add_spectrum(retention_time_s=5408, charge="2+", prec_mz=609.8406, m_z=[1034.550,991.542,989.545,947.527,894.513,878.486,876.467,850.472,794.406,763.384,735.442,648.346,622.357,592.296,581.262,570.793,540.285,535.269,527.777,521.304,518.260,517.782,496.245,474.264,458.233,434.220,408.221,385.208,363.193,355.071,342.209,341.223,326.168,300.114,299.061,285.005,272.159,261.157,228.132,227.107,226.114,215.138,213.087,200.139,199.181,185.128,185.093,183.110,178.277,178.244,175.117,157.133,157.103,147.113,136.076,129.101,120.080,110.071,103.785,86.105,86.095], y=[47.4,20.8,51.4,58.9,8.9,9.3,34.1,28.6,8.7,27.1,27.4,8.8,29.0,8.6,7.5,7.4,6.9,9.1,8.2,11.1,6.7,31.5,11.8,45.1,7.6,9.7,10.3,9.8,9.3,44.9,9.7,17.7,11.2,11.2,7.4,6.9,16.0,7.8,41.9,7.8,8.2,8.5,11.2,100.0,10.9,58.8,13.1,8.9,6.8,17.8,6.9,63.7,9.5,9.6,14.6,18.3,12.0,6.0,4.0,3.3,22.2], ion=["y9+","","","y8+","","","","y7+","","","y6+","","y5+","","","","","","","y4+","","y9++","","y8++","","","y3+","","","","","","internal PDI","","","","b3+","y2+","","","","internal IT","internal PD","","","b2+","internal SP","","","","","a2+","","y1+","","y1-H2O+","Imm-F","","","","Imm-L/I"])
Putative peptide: AISPDITLFNK (confident)
Mods: none | Mass error: +0.9 ppm | Explained intensity: 47% | Cleavages seen: 9 of 10 | Observed mass: 1217.667 Da | Order not shown by the fragments: A1-I2
Apparently also in the isolation window: NILIDITATDK (2+, m/z 608.84): b2+ 228.132, y5+ 535.269, y7+ 763.384, y8+ 876.467, y9+ 989.545

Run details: Conditions of this sample: organism: Saccharomyces cerevisiae. The proteins were cleaved with trypsin. The experiment used HCD for fragmentation.